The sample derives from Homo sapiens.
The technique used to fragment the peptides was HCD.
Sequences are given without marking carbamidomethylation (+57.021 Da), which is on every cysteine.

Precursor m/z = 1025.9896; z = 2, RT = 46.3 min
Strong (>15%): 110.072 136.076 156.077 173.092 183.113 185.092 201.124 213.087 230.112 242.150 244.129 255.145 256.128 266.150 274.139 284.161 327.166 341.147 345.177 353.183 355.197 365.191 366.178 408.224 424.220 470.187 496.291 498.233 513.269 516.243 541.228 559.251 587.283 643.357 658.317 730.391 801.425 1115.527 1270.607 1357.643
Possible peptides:
1. VTTAASYSPDQEASFLQVH - 0.99
Elemental formula: C90H135N23O32 | Intensity explained: 78% | Cleavages seen: 10 of 18
Peaks accounted for: {"110.072": "imm(H)", "136.076": "imm(Y)", "156.077": "y1+", "173.092": "int(TA)", "183.113": "b2-H2O+", "185.092": "int(SP)", "201.124": "b2+", "213.087": "int(PD)", "230.112": "int(AAS)", "242.150": "int(LQ)", "244.129": "int(TAA)", "255.145": "y2+", "256.128": "int(TTA-H2O)", "274.139": "int(TTA)", "284.161": "b3-H2O+", "341.147": "int(PDQ)", "345.177": "int(TTAA)", "355.197": "b4-H2O+", "365.191": "y3-H2O+", "366.178": "y3-NH3+", "470.187": "int(PDQE)", "496.291": "y4+", "513.269": "b6-H2O+", "541.228": "int(PDQEA)", "587.283": "y10++", "643.357": "y5+", "730.391": "y6+", "801.425": "y7+", "1270.607": "y11+", "1357.643": "y12+"}